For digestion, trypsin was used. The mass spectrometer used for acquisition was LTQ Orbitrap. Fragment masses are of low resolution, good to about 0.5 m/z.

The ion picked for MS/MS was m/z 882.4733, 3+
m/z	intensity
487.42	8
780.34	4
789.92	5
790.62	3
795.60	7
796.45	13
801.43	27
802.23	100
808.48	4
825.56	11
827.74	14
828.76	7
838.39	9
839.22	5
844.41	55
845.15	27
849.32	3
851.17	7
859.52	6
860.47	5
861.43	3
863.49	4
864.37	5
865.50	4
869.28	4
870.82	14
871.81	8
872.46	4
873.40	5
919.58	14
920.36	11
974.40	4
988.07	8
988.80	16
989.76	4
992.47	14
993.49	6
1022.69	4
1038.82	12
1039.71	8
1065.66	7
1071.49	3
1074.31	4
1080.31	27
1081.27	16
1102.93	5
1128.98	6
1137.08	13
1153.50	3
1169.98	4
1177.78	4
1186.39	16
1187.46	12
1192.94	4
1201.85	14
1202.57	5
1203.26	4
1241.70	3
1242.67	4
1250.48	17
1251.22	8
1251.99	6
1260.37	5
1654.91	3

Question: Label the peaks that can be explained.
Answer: 487.42 (y4), 1065.66 (y9), 827.74 (y15++), 919.58 (y17++), 988.07 (y18++), 1038.82 (y19++), 1074.31 (y20++), 1102.93 (y21++), 1201.85 (y23++), 801.43 (y23+++), 825.56 (y24+++), 844.41 (y25+++), 808.48 (b9), 992.47 (b11), 1022.69 (b21++), 1080.31 (b22++), 1137.08 (b23++), 1186.39 (b24++), 1250.48 (b25++), 780.34 (a9), 838.39 (y7-NH3 or y25-H2O+++), 993.49 (b11 isotope)

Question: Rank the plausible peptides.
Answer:
- DGAPTGATHAIPAVFSSPIRPDIVQK (prob. 0.99)

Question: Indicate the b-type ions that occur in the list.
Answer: b9, b11, b21, b22, b23, b24 and b25.

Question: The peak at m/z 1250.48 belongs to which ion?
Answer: Identity of m/z 1250.48: b25++ - the first 25 residues (DGAPTGATHAIPAVFSSPIRPDIVQ), charge 2+.

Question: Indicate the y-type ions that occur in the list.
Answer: y4, y9, y15, y17, y18, y19, y20, y21, y23, y24 and y25.

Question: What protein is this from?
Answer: 60S ribosomal protein L4 (LEL_04160, A0A168H5P1, Akanthomyces lecanii), residues 13 to 38.